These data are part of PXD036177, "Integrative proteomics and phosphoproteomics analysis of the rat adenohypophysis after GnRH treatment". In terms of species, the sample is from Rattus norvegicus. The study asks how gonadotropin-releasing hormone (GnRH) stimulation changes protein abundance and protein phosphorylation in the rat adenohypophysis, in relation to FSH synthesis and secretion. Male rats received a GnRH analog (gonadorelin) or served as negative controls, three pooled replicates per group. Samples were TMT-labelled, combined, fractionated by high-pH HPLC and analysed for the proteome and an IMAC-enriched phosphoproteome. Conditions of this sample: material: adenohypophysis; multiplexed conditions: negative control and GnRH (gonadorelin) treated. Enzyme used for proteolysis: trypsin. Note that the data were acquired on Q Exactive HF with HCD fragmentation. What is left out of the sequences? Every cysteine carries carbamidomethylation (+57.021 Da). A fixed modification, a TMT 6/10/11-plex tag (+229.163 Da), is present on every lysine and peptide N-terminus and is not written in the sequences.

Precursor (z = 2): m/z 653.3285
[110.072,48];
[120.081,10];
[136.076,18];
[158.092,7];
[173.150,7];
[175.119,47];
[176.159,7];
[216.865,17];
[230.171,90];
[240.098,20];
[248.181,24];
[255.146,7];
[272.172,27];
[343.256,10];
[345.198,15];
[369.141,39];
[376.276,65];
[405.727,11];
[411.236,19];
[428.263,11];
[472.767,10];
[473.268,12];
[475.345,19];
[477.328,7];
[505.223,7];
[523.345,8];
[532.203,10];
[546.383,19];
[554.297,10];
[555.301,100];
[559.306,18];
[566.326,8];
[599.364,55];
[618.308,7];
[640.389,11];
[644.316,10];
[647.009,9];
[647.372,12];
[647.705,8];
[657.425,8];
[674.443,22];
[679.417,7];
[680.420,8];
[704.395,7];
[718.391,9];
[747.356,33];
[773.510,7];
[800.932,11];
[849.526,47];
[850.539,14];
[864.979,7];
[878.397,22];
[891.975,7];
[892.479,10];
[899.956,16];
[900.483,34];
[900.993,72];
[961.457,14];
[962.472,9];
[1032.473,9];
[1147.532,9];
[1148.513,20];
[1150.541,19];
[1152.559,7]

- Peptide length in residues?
  Number of residues: 9.

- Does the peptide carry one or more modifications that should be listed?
  No, nothing to report.

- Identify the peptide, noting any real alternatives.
  1. DCIEMPGVR (almost certain)

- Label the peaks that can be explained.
  158.092,y(1)-NH3
175.119,y(1)
230.171,whole tag
345.198,b(1)
411.236,y(4)-NH3
428.263,y(4)
505.223,b(2)
559.306,y(5)
618.308,b(3)
747.356,b(4)
878.397,b(5)
961.457,y(8)
1032.473,b(7)